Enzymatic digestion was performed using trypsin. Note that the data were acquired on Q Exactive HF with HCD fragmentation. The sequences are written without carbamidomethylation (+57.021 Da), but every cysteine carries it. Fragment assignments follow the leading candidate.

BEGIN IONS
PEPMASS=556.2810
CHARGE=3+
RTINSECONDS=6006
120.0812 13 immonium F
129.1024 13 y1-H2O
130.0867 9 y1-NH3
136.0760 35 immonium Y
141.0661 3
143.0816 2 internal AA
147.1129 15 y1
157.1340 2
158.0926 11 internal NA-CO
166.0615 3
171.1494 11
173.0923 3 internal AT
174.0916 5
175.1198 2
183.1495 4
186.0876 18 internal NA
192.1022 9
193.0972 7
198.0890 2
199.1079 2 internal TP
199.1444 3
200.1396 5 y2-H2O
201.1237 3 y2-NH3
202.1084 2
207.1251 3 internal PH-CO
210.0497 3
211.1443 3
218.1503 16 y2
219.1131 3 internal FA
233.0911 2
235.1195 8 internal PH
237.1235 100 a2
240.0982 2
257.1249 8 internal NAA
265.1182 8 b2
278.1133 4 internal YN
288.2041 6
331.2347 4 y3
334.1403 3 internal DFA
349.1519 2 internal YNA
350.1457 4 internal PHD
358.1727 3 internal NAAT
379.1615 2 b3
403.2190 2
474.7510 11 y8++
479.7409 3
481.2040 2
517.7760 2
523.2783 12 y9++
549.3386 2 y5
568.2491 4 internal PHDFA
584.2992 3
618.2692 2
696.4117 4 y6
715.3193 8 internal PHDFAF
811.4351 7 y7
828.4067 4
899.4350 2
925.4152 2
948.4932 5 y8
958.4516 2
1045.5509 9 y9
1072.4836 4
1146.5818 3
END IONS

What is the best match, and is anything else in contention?
TYNAATPHDFAFIAK
Est. probability: 0.99

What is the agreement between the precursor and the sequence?
The error is +3.6 ppm, given a calculated m/z of 556.2790.

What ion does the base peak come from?
Ion: a2. m/z: 237.1235. Corresponds to the first 2 residues (TY), charge 1+, minus CO.

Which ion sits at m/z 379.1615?
m/z 379.1615: b3, the first 3 residues (TYN), charge 1+.

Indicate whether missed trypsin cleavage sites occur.
No missed sites.